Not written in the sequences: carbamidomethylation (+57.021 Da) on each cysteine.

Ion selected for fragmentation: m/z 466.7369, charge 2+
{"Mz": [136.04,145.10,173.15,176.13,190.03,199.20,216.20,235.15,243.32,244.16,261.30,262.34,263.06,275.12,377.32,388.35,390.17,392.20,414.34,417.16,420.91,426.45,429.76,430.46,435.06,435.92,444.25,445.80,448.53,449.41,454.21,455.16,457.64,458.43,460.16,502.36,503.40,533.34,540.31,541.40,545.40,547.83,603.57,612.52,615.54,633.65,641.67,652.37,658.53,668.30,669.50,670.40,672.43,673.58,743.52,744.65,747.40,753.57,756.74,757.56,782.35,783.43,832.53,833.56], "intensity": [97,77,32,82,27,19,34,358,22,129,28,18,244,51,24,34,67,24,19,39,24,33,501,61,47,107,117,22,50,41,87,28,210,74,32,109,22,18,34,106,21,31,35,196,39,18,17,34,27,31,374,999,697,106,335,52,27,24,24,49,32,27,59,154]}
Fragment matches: 136.04 (immonium Y), 235.15 (a2), 261.30 (y2-H2O), 263.06 (b2), 392.20 (b3), 426.45 (y3), 457.64 (p-H2O++), 541.40 (y4), 652.37 (y5-H2O), 670.40 (y5), 782.35 (b6), 833.56 (y6)
What it could be:
* VYEDFQK[Label:2H(4)] (confidence 98%)
Modified residues: a SILAC label on K7; Elemental formula: C43H57[2H]4N9O14; Calculated monoisotopic mass: 931.4589 Da; Precursor mass error: +0.4 ppm; Share of listed intensity explained: 35%; Cleavages seen: 5 of 6; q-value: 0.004; Neutral mass: 931.459 Da; Stretches of unproven order: F5-Q6

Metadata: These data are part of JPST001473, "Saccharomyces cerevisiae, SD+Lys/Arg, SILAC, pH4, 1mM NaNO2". The sample originates from Saccharomyces cerevisiae. The study asks how nitrite-derived reactive nitrogen species impair yeast ethanol fermentation, focusing on tyrosine nitration of pyruvate decarboxylase Pdc1. For proteomics, a SILAC design was used: light-labelled untreated cells and heavy-labelled cells treated with 1 mM acidified nitrite for 1 h were mixed, separated by SDS-PAGE, and the gel slices were digested and analysed to find nitrated or aminotyrosine peptides. Conditions of this sample: material: whole cells; medium: SD medium pH 4.0 with arginine and lysine; time: 1 h; extract: SDS-PAGE gel slice, trypsin digest; silac mix: light untreated control and heavy 1 mM NaNO2. The protease used was trypsin. Acquisition: CID on LTQ Orbitrap. Fragment m/z values are accurate only to about 0.5.